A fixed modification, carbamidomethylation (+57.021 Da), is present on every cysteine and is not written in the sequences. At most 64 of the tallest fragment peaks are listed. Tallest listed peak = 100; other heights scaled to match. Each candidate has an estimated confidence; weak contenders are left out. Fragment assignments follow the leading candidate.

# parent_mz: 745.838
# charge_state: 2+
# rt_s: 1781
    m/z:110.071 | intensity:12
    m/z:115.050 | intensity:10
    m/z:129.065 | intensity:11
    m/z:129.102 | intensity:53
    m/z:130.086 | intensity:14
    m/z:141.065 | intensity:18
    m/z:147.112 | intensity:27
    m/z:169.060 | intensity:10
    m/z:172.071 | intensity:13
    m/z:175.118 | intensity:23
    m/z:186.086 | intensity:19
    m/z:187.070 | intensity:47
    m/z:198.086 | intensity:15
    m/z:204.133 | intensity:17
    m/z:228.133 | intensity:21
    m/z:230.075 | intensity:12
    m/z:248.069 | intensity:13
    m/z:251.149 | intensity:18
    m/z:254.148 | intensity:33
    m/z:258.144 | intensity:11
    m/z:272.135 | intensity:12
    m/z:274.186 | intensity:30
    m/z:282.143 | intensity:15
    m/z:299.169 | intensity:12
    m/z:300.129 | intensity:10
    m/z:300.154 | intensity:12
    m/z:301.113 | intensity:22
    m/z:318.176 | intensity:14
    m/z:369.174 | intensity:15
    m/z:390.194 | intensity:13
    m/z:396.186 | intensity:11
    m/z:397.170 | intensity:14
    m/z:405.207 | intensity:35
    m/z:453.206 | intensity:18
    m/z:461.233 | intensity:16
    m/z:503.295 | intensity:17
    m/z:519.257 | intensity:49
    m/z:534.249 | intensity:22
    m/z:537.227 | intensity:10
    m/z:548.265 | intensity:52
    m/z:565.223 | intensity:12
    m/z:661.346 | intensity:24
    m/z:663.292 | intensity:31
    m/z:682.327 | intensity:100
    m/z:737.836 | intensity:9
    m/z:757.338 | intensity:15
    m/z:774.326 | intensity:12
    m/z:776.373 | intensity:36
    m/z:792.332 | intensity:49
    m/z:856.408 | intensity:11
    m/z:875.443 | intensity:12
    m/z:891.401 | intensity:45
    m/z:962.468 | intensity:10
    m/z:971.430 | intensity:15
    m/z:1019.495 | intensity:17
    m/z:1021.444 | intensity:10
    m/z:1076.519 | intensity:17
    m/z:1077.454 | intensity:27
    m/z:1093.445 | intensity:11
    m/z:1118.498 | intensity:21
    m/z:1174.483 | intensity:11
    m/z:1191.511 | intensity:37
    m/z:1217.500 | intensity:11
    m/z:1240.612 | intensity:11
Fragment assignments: 147.112 -> y1 +K, 204.133 -> y2 +G, 318.176 -> y3 +N, 405.207 -> y4 +S, 534.249 -> y5 +E, 663.292 -> y6 +E, 792.332 -> y7 +E, 891.401 -> y8 +V, 1191.511 -> y11 +NGE, 187.070 -> b2 +EG, 300.154 -> b3 +I, 129.102 -> y1-H2O, 130.086 -> y1-NH3, 774.326 -> y7-H2O, 1174.483 -> y11-NH3, 169.060 -> b2-H2O, 282.143 -> b3-H2O, 396.186 -> b4-H2O, 397.170 -> b4-NH3, 453.206 -> b5-H2O, 301.113 -> internal NGE
Hits:
#1 EGINGEVEEESNGK | 0.90
Modifications: none | Molecular formula: C59H95N17O28 | Theoretical neutral mass: 1489.6532 Da | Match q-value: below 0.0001 | From protein: Protein phosphatase 1G (PPM1G, A0A671YMP4) | Protein positions: 197-210 | Protein's organism: Sparus aurata

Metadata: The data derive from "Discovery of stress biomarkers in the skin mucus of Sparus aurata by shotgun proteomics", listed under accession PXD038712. The sample material stems from Sparus aurata. Conditions of this sample: material: skin mucus; treatment: hypoxia. The sample was digested using trypsin. Data were collected on Q Exactive.